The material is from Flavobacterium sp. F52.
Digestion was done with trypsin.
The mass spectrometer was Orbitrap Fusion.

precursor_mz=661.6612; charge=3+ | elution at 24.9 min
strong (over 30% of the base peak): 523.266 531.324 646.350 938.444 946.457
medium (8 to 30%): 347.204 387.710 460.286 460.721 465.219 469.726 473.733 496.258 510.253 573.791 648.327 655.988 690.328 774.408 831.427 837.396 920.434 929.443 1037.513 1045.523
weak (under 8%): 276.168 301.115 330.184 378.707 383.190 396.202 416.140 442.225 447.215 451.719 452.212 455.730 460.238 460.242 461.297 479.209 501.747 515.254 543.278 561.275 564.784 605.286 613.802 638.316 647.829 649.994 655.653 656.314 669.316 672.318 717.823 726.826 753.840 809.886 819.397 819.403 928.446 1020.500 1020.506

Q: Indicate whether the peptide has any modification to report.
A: Yes, deamidation on N10.

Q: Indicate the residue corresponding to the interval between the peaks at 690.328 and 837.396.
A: The gap comes to 147.068. The residue that fits is phenylalanine (F), residue mass 147.068.

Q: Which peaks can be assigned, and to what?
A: y2 at 276.168, y3 at 347.204, y4 at 460.286, y5 at 531.324, y6 at 646.350, y7 at 774.408, y7 2+ at 387.710, y8 at 831.427, y9 at 946.457, y9 2+ at 473.733, y10 at 1045.523, y10 2+ at 523.266, y11 2+ at 573.791, b4 at 460.242, b6 at 690.328, b7 at 837.396, b8 at 938.444, b8 2+ at 469.726, b9 at 1037.513, b11 2+ at 605.286, b12 2+ at 669.316, b13 2+ at 726.826, y7-H2O 2+ at 378.707, y9-H2O at 928.446, y9-NH3 2+ at 465.219, y11-H2O 2+ at 564.784, y12-H2O 2+ at 638.316, b4-H2O at 442.225, b5-H2O at 543.278, b6-H2O at 672.318, b8-H2O at 920.434, b8-H2O 2+ at 460.721, b9-H2O 2+ at 510.253, b13-H2O 2+ at 717.823, b15-H2O 2+ at 809.886, p-H2O 3+ at 655.653, p-NH3 3+ at 655.988, internal-N[+0.9840]GQ at 301.115, internal-N[+0.9840]GQD at 416.140, internal-KETT at 460.238, internal-TTEF at 479.209

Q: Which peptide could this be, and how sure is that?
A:
1. TKETTEFTVN[+0.9840]GQDALATR	secure

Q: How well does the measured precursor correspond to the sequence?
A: Error in ppm: +1.3 (calculated m/z 661.6604).

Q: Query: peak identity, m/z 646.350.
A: The m/z 646.350 peak is y6, meaning the last 6 residues (DALATR), charge 1+.